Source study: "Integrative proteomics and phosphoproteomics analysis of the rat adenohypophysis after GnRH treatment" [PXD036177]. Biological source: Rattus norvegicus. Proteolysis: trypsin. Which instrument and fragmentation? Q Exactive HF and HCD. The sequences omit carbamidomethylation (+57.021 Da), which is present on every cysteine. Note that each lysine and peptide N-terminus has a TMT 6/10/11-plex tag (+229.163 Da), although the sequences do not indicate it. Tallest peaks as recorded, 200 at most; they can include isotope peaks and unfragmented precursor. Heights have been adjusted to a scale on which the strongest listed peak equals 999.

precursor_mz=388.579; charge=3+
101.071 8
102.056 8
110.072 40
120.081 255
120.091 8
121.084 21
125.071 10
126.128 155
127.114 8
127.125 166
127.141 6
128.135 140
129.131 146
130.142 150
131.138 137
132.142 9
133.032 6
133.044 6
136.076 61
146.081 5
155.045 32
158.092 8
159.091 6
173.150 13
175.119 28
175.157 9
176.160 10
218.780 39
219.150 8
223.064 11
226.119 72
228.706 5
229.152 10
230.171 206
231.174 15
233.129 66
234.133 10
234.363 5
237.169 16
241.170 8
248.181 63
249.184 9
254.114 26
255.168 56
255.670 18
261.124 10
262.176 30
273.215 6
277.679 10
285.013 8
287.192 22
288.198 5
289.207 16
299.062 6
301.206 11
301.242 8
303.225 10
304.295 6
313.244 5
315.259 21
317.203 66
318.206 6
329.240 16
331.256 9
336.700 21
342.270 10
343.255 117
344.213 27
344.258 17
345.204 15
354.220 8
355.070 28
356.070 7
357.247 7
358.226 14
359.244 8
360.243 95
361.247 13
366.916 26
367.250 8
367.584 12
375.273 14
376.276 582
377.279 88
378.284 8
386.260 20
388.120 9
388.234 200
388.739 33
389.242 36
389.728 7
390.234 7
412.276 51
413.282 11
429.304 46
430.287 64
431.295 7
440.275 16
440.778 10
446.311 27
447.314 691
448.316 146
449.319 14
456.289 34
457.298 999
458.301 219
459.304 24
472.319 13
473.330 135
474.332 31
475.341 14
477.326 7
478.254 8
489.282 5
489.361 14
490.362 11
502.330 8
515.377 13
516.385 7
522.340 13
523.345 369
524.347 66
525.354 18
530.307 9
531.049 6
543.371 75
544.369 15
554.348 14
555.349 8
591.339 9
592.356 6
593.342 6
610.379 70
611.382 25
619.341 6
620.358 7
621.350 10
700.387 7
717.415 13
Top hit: AVGPSFK
Estimated confidence: 80%
Other contenders: something unlisted - 20%
Explained peaks: 120.08: imm(F), 121.08: imm(F) M+1, 126.13: tag reporter, 127.13: tag reporter, 128.14: tag reporter, 129.13: tag reporter, 130.14: tag reporter, 131.14: tag reporter, 132.14: tag reporter M+1, 230.17: cleaved tag, 231.17: cleaved tag M+1, 262.18: y2++, 273.22: a1+, 301.21: b1+, 354.22: y4++, 376.28: y1+, 377.28: y1+ M+1, 378.28: y1+ M+2, 429.30: a3+, 457.30: b3+, 458.30: b3+ M+1, 459.30: b3+ M+2, 523.35: y2+, 524.35: y2+ M+1, 525.35: y2+ M+2, 554.35: b4+, 555.35: b4+ M+1, 610.38: y3+, 611.38: y3+ M+1